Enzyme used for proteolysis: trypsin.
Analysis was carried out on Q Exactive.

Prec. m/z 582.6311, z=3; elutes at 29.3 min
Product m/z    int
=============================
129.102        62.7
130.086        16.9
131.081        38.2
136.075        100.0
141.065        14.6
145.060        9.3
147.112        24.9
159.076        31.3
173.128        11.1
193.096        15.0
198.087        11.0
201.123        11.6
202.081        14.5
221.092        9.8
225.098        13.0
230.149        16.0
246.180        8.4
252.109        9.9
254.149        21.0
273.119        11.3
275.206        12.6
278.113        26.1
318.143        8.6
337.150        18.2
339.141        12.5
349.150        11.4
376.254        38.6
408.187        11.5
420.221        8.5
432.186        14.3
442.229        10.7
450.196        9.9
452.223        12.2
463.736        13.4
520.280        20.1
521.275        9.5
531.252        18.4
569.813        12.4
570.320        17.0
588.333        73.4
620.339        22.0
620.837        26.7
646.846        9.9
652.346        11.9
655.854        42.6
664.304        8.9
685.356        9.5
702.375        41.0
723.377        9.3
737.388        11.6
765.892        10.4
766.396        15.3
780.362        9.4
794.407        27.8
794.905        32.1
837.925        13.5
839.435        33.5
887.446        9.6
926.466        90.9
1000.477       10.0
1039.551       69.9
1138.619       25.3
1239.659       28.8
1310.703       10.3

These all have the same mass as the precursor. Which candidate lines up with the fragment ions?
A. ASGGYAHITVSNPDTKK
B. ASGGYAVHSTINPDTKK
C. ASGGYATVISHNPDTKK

C, that is, ASGGYATVISHNPDTKK. Matches among the b and y ions: 15 for A, 15 for B and 23 for C.

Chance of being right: 0.99
Assignments:
y1: 147.112
y2: 275.206
y3: 376.254
y5: 588.333
y6: 702.375
y7: 839.435
y7++: 420.221
y8: 926.466
y8++: 463.736
y9: 1039.551
y9++: 520.280
y10: 1138.619
y10++: 569.813
y11: 1239.659
y11++: 620.339
y12: 1310.703
y12++: 655.854
y13++: 737.388
y14++: 765.892
y15++: 794.407
y16++: 837.925
b2: 159.076
b4: 273.119
y1-H2O: 129.102
y1-NH3: 130.086
y5-H2O: 570.320
y6-NH3: 685.356
y12-H2O++: 646.846
b2-H2O: 141.065
b3-H2O: 198.087
a2: 131.081
internal SG: 145.060
internal TV-CO: 173.128
internal GY-CO: 193.096
internal TV: 201.123
internal SGG: 202.081
internal GY: 221.092
internal SH: 225.098
internal TK: 230.149
internal HN: 252.109
internal GGY: 278.113
internal SHN: 339.141
internal GGYA: 349.150
internal PDTK: 442.229
internal ISHN: 452.223
Imm-Y: 136.075
y11++ isotope: 620.837
y14++ isotope: 766.396
y15++ isotope: 794.905